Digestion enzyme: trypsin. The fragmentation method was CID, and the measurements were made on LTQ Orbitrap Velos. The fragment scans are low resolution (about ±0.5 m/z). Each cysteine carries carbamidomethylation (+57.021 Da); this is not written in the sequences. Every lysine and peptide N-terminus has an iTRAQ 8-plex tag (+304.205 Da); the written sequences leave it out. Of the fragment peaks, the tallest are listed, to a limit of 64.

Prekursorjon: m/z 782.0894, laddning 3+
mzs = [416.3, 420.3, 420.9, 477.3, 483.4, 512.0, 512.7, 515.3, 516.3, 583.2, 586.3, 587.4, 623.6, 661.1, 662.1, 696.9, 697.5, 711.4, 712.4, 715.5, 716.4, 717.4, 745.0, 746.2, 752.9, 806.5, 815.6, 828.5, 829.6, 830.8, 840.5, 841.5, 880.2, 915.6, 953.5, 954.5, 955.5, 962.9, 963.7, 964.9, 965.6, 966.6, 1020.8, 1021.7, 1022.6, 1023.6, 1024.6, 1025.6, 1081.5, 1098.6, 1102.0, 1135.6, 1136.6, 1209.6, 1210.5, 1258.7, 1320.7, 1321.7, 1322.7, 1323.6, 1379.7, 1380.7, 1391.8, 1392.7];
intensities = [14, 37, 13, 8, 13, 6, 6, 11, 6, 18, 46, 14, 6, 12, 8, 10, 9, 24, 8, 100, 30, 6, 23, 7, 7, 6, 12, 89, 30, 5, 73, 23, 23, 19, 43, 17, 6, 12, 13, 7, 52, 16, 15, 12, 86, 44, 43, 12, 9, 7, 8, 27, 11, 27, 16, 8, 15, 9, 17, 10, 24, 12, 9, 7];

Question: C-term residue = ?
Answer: Arginine, symbol R.

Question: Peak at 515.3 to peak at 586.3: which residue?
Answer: A gap of 71.0 fits alanine (A), residue mass 71.0.

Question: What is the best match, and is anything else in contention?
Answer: DYQEIAGQLGHLEAVLQR
Match confidence: firm, 99%

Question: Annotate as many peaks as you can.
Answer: 416.3 = y3 | 420.3 = b1 | 420.9 = b4^2 | 477.3 = b5^2 | 483.4 = y8^2 | 512.0 = y9^2 | 515.3 = y4 | 583.2 = b2 | 586.3 = y5 | 587.4 = y5 iso1 | 623.6 = y11-18^2 | 661.1 = y12^2 | 696.9 = y13^2 | 697.5 = y6-18 | 711.4 = b3 | 712.4 = b3 iso1 | 715.5 = y6 | 716.4 = y6 iso1 | 752.9 = y14^2 | 806.5 = b12-18^2 | 815.6 = b12^2 | 828.5 = y7 | 829.6 = y7 iso1 | 840.5 = b4 | 841.5 = b4 iso1 | 880.2 = b13^2 | 915.6 = b14^2 | 953.5 = b5 | 954.5 = b5 iso1 | 962.9 = y17^2 | 965.6 = y8 | 966.6 = y8 iso1 | 1022.6 = y9 | 1023.6 = y9 iso1 | 1081.5 = b7 | 1135.6 = y10 | 1136.6 = y10 iso1 | 1209.6 = b8 | 1210.5 = b8 iso1 | 1320.7 = y12 | 1321.7 = y12 iso1 | 1322.7 = b9 | 1323.6 = b9 iso1 | 1379.7 = b10 | 1380.7 = b10 iso1 | 1391.8 = y13 | 1392.7 = y13 iso1